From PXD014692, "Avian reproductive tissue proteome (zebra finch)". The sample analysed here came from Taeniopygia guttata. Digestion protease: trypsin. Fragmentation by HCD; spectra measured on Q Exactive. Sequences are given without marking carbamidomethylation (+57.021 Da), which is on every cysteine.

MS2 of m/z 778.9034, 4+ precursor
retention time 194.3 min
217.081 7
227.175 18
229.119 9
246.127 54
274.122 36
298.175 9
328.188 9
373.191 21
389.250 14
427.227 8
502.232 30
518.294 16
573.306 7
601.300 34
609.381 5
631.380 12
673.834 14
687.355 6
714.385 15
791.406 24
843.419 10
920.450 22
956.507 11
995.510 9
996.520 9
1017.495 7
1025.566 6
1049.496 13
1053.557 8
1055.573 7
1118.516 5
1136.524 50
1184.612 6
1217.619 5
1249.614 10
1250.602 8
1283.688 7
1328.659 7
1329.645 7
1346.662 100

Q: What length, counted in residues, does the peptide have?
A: 27 residues in total.

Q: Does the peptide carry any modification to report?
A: Modifications to report: none.

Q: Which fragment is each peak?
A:
389.250,y3+ +TLR
518.294,y4+ +E
631.380,y5+ +L
791.406,y6+ +C
920.450,y7+ +E
1049.496,y8+ +E
1136.524,y9+ +S
1249.614,y10+ +I
1346.662,y11+ +P
673.834,y11++
274.122,b2+ +CI
373.191,b3+ +V
502.232,b4+ +E
601.300,b5+ +V
714.385,b6+ +I
1017.495,b9+ +SDT
1217.619,b11+ +LS
1118.516,y9-H2O+
1329.645,y11-NH3+
246.127,a2+
573.306,a5+
217.081,int(DT)
229.119,int(VE)
298.175,int(PIS)
328.188,int(VEV)
427.227,int(SKPN)

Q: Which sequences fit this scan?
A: CIVEVISDTLSKPNPLPISEECLETLR [99%]

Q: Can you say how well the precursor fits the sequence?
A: That is an error of +0.4 ppm, since the calculated m/z is 778.9031.